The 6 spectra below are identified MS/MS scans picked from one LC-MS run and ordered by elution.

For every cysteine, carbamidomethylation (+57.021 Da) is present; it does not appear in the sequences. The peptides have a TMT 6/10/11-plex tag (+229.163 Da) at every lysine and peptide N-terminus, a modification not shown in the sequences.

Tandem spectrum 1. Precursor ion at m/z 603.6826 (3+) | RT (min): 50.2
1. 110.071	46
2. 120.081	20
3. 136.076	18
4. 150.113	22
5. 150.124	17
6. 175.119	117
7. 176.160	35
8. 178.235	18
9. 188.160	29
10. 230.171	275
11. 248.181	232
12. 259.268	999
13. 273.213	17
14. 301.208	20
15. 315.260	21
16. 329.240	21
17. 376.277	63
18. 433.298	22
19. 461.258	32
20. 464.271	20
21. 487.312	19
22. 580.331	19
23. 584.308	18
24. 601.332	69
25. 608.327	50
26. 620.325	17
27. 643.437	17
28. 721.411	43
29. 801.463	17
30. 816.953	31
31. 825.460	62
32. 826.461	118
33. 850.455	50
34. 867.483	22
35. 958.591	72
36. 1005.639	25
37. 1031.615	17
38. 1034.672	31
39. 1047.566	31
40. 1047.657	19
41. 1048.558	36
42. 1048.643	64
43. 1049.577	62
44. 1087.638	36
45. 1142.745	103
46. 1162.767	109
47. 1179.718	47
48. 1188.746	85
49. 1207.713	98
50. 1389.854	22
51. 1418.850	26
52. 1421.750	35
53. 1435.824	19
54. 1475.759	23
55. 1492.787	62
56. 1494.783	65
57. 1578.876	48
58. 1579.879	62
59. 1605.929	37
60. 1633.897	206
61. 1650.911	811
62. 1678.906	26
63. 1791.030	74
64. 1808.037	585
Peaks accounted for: y1 = 175.119, y5 = 601.332, y6 = 958.591, y7 = 1087.638, b3 = 461.258, b4 = 608.327, b5 = 721.411, b6 = 850.455, b7 = 1207.713, y5-NH3 = 584.308, a4 = 580.331, a7 = 1179.718, p = 1808.037, immonium F = 120.081, intact tag = 230.171
Likeliest peptide: SGSFIEKPLSER at M+1 - 90%
Explained intensity: 28%; Taxon: Bacillus subtilis; Order not fixed by the main ion series: S1-S3, P8-E11

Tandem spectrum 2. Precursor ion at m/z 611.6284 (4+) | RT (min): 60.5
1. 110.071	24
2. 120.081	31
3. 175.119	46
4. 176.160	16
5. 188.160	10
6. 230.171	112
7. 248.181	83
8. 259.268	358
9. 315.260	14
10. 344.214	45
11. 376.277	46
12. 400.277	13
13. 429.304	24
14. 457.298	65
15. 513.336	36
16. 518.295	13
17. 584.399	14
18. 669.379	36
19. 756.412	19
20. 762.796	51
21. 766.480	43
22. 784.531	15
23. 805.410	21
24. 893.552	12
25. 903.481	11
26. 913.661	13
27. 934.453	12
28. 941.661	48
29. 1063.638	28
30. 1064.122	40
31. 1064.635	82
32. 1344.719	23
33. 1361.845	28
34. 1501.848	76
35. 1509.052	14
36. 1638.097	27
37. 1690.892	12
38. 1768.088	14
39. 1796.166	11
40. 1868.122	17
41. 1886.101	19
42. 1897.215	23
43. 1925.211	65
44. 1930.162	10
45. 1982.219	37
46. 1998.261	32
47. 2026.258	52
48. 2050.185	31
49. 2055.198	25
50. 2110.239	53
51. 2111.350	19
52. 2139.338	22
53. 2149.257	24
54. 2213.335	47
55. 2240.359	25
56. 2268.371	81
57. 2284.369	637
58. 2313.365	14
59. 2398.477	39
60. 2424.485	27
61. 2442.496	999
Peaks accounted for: y1 = 175.119, y4 = 518.295, y7 = 805.410, y8 = 934.453, y11 = 1501.848, b2 = 400.277, b4 = 584.399, b5 = 941.661, b8 = 1509.052, b9 = 1638.097, b11 = 1796.166, b12 = 1925.211, b13 = 2026.258, b14 = 2139.338, b15 = 2268.371, a5 = 913.661, a12 = 1897.215, a13 = 1998.261, a14 = 2111.350, p = 2442.496, intact tag = 230.171
Likeliest peptide: GILAKPLKEGTETIER at M+1 - 90%
Explained intensity: 44%; Taxon: Bacillus subtilis; Order not fixed by the main ion series: G1-I2, L3-A4, P6-K8, G10-T11

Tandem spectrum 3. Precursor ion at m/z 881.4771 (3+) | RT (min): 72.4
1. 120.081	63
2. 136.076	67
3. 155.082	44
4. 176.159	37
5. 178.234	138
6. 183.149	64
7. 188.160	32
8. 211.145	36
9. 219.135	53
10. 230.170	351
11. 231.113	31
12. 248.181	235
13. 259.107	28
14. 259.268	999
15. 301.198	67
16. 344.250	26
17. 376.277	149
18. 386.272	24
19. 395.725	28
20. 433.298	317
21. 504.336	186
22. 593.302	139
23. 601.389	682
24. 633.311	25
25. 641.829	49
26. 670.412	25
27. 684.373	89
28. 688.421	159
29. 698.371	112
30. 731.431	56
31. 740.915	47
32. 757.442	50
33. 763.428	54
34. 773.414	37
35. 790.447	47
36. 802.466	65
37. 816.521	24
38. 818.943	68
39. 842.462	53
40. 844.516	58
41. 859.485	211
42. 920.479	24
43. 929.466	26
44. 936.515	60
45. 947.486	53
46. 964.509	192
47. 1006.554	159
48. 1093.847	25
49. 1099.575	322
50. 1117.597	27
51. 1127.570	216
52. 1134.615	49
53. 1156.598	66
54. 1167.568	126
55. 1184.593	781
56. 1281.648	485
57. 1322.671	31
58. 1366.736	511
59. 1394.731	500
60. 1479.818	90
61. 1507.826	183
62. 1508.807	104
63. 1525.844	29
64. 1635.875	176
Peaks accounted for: y1 = 376.277, y2 = 433.298, y3 = 504.336, y4 = 601.389, y4²⁺ = 301.198, y5 = 688.421, y6 = 802.466, y7 = 859.485, y8 = 1006.554, y9 = 1134.615, b1 = 386.272, b4 = 790.447, b4²⁺ = 395.725, b6 = 964.509, b7 = 1127.570, b8 = 1184.593, b9 = 1281.648, b10 = 1394.731, b11 = 1507.826, b12 = 1635.875, b14²⁺ = 920.479, y5-H2O = 670.412, y7-NH3 = 842.462, y9-NH3 = 1117.597, b4-NH3 = 773.414, b6-NH3 = 947.486, b8-NH3 = 1167.568, a6 = 936.515, a7 = 1099.575, a8 = 1156.598, a10 = 1366.736, a11 = 1479.818, internal-GP = 155.082, internal-PL-CO = 183.149, internal-PL = 211.145, immonium F = 120.081, immonium Y = 136.076, intact tag = 230.170
Likeliest peptide: RQFESSYGPLLQFGNSPAGK at M+1 - 99%
Explained intensity: 72%; Taxon: Bacillus subtilis; Order not fixed by the main ion series: Q2-E4

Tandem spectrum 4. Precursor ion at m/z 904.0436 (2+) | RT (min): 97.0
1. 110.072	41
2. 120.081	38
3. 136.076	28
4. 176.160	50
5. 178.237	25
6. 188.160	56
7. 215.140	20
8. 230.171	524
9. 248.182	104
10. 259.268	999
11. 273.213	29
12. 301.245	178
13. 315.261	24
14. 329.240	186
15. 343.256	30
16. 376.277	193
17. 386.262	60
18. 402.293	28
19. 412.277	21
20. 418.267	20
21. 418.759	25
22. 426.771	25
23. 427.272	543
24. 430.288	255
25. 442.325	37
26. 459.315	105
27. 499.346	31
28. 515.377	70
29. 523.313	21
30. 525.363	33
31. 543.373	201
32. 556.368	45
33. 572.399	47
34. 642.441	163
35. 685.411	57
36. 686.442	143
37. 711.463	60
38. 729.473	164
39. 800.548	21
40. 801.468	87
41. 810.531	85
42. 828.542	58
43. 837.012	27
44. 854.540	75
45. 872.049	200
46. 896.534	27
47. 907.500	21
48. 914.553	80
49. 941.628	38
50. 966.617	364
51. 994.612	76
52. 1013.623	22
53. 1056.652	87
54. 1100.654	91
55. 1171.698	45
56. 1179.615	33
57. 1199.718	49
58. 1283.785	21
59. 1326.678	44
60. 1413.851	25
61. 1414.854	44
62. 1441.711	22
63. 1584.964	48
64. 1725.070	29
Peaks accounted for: y1 = 376.277, y2 = 523.313, b1 = 329.240, b2 = 430.288, b3 = 543.373, b4 = 642.441, b5 = 729.473, b6 = 828.542, b7 = 941.628, b8 = 1056.652, b10 = 1283.785, y2-CH4SO = 459.315, y3-CH4SO = 572.399, y4-CH4SO = 686.442, y5-CH4SO = 801.468, y6-CH4SO = 914.553, y7-CH4SO = 1013.623, y8-CH4SO = 1100.654, y9-CH4SO = 1199.718, y11-CH4SO = 1413.851, b2-H2O = 412.277, b3-H2O = 525.363, b5-H2O = 711.463, b6-H2O = 810.531, a1 = 301.245, a2 = 402.293, a3 = 515.377, a6 = 800.548, intact tag = 230.171, y11-CH4SO+i = 1414.854
Likeliest peptide: VTIVSVIDNLM[Oxidation]K at M+1 - 98%
Explained intensity: 48%; Taxon: Bacillus subtilis; Order not fixed by the main ion series: N9-L10

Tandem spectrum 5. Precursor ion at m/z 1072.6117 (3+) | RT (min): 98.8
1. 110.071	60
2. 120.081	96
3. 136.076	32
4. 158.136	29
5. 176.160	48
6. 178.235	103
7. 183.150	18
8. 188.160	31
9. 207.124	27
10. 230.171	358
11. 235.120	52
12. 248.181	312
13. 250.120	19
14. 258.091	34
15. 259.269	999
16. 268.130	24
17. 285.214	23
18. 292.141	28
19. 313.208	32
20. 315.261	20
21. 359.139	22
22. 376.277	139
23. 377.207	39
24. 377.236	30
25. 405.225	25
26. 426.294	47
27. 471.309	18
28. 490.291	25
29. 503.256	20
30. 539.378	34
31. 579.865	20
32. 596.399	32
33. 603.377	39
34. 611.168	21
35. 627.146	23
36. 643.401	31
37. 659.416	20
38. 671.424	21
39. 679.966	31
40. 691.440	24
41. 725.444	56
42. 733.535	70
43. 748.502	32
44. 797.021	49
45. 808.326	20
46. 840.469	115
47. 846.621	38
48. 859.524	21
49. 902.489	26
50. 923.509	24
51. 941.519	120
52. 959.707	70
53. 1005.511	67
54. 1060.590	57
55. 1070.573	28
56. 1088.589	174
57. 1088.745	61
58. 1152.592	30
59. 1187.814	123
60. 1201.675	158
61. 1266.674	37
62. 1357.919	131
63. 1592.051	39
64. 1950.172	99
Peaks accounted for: y1 = 376.277, y2 = 733.535, y3 = 846.621, y4 = 959.707, y5 = 1088.745, y6 = 1187.814, y8 = 1357.919, y10 = 1592.051, y13 = 1950.172, b1 = 377.207, b2 = 490.291, b3 = 603.377, b7 = 1005.511, b8 = 1152.592, b2-CH4SO = 426.294, b3-CH4SO = 539.378, b4-CH4SO = 596.399, b5-CH4SO = 725.444, b6-CH4SO = 840.469, b7-CH4SO = 941.519, b8-CH4SO = 1088.589, b9-CH4SO = 1201.675, internal-PHG = 292.141, internal-PCT = 359.139, internal-PHGI = 405.225, immonium H = 110.071, immonium F = 120.081, intact tag = 230.171
Likeliest peptide: M[Oxidation]LLGEDTFLPCTPHGIVELLKK at M+1 - 99%
Explained intensity: 49%; Taxon: Bacillus subtilis; Order not fixed by the main ion series: G4-T7, P10-T12, P13-H14, G15-I16

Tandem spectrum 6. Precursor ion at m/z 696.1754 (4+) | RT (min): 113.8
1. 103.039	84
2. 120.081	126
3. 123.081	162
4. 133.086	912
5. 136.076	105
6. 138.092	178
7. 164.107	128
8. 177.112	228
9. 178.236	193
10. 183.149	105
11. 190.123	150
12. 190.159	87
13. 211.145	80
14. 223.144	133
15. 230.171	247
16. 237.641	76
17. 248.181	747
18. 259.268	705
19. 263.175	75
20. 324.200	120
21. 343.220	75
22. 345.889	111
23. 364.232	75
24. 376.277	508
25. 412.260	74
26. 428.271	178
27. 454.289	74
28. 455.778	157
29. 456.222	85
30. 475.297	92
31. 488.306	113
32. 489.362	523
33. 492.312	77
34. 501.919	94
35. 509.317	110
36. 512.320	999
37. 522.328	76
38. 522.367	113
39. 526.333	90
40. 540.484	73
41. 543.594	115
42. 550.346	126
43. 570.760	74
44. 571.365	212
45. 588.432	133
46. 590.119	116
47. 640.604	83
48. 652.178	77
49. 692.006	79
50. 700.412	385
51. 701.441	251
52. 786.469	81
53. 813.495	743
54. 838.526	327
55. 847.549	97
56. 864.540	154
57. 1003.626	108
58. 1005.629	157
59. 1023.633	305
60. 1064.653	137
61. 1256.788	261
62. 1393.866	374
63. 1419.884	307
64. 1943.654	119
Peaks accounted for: y1 = 376.277, y2 = 489.362, y3 = 588.432, y6 = 847.549, b3 = 571.365, b4 = 700.412, b5 = 813.495, b7 = 1023.633, b7-H2O = 1005.629, intact tag = 230.171
Likeliest peptide: LIDEIPIIALLATQAEGTTVIK at M+1 - 90%
Explained intensity: 25%; Taxon: Bacillus subtilis; Order not fixed by the main ion series: L1-D3, P6-I7, I8-E16, G17-T19

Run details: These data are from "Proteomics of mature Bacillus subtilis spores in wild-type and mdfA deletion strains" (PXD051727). Sample: Bacillus subtilis PY79. Conditions of this sample: strain: PY79; material: mature spores; extract: high pH reversed-phase peptide fraction; fraction: 7. Proteins were proteolysed with trypsin. Instrument: Orbitrap Fusion.